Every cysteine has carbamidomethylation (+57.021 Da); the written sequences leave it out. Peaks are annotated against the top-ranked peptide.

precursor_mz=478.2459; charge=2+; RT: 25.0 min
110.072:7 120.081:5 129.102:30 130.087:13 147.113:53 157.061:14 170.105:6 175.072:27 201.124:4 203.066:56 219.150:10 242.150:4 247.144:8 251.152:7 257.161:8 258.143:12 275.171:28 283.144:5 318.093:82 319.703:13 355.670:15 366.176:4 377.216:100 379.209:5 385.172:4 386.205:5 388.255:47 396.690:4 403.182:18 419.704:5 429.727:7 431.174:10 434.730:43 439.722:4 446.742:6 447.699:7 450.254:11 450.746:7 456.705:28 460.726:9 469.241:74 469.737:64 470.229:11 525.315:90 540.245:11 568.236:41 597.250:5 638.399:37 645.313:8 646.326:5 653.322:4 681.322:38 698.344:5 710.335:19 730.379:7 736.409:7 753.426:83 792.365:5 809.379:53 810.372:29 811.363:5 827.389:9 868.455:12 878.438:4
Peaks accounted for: y1 = 147.113, y2 = 275.171, y3 = 388.255, y4 = 525.315, y5 = 638.399, y5++ = 319.703, y6 = 753.426, y6++ = 377.216, y7 = 868.455, y7++ = 434.730, b2 = 203.066, b3 = 318.093, b4 = 431.174, b5 = 568.236, b6 = 681.322, b7 = 809.379, y1-H2O = 129.102, y1-NH3 = 130.087, y2-H2O = 257.161, y2-NH3 = 258.143, a2 = 175.072, a4 = 403.182, a5 = 540.245, a6 = 653.322, precursor-H2O++ = 469.241, precursor-NH3++ = 469.737, internal-LQ = 242.150, internal-IH = 251.152, internal-DIH = 366.176, internal-HLQ = 379.209, immonium H = 110.072
First choice: SDDIHLQK
Probability correct: 99%
Chemical formula: C40H66N12O15 | Monoisotopic mass: 954.4771 Da | Mass error: +0.2 ppm | Share of listed intensity explained: 79% | Cleavages seen: 7 of 7 | Precursor neutral mass: 954.477 Da | Residues whose order the peaks leave open: none

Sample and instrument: Sample details: run type: standard. Fragmentation by HCD. Origin: chemical peptide synthesis.